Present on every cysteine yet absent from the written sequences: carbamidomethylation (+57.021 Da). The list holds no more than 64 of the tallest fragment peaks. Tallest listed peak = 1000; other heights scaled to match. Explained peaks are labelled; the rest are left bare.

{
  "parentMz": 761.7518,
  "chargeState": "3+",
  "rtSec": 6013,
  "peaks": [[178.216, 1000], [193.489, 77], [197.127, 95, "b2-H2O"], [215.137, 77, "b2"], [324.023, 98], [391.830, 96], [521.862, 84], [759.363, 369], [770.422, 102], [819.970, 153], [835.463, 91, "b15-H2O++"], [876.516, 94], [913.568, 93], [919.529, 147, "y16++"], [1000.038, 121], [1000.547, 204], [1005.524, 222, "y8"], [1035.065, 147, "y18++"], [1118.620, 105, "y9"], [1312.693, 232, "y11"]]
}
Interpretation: LTACSLVLLGHIFYVLGNHR
Posterior probability: 0.90
Mods: only the fixed ones | Chemical formula: C105H167N29O26S | Monoisotopic mass: 2282.2358 Da | Mass error: -1.0 ppm | Matched intensity: 31% | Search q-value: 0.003 | Protein: MAU2 chromatid cohesion factor homolog (MAU2, Q9Y6X3) | Protein positions: 497-516 | Species: Homo sapiens | Measured neutral mass: 2282.234 Da | Order not shown by the fragments: L1-T2, A3-C4, S5-L9, G10-H11, F13-R20

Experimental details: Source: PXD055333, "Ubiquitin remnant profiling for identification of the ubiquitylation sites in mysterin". The sample is from Homo sapiens. The study maps ubiquitylation sites in the ubiquitin ligase mysterin by ubiquitin remnant (K-ε-GG) profiling. HEK293T cells transiently expressed FLAG-tagged wild-type mysterin or its RING finger, RZ finger, ATPase, or combined mutants, or an empty mock control, each in duplicate. The sample: strain: HEK293T; material: cells; genotype: mysterin RING finger and RZ finger mutant (H4014N/H4509A) overexpression; extract: K-ε-GG ubiquitin remnant peptide enrichment. Enzymatic digestion was performed using trypsin. Measured on Orbitrap Fusion Lumos (HCD).